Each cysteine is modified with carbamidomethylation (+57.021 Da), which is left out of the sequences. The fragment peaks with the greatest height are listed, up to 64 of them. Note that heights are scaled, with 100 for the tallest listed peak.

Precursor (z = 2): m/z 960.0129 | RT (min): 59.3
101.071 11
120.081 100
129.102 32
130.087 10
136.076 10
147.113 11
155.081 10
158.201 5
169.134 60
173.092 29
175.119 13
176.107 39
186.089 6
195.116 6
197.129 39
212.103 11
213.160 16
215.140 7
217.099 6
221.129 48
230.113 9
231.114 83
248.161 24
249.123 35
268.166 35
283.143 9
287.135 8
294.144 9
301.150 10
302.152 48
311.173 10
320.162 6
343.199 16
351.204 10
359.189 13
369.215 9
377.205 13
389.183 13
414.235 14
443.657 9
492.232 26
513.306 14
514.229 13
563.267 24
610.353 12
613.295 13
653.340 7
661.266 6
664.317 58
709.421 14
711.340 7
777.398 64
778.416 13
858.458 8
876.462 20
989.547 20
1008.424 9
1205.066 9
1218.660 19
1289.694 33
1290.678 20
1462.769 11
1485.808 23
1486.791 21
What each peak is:
  147.113 y1 +K
  248.161 y2 +T
  377.205 y3 +E
  492.232 y4 +D
  563.267 y5 +A
  664.317 y6 +T
  777.398 y7 +L
  876.462 y8 +V
  989.547 y9 +L
  1218.660 y11 +TQ
  1289.694 y12 +A
  1485.808 y14 +PV
  249.123 b2 +FT
  320.162 b3 +A
  129.102 y1-H2O
  130.087 y1-NH3
  359.189 y3-H2O
  858.458 y8-H2O
  231.114 b2-H2O
  302.152 b3-H2O
  514.229 b5-NH3
  613.295 b6-NH3
  221.129 a2
  155.081 int(TA-H2O)
  169.134 int(PV-CO)
  173.092 int(TA)
  186.089 int(AN)
  197.129 int(PV)
  212.103 int(NP)
  213.160 int(LV)
  215.140 int(LT)
  230.113 int(TQ)
  268.166 int(PVA)
  283.143 int(ANP)
  287.135 int(TAN)
  301.150 int(ATQ)
  311.173 int(NPV)
  343.199 int(TQL)
  369.215 int(PVAT)
  414.235 int(ATQL)
  610.353 int(PVATQL)
  101.071 imm(Q)
  120.081 imm(F)
Best hit: FTANPVATQLVLTADETK
Estimated confidence: almost certain
Mods: none
Formula: C85H139N21O29
Monoisotopic mass: 1918.0048 Da
Mass error: +3.4 ppm
Share of listed intensity explained: 81%
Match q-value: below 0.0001
Observed mass: 1918.011 Da

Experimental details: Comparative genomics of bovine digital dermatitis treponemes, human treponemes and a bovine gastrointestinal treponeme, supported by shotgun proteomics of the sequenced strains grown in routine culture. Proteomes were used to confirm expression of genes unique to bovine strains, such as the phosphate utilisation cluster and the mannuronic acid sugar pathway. Sample details: material: cell pellet. Digestion of the proteins employed trypsin. Spectrometer: Q Exactive.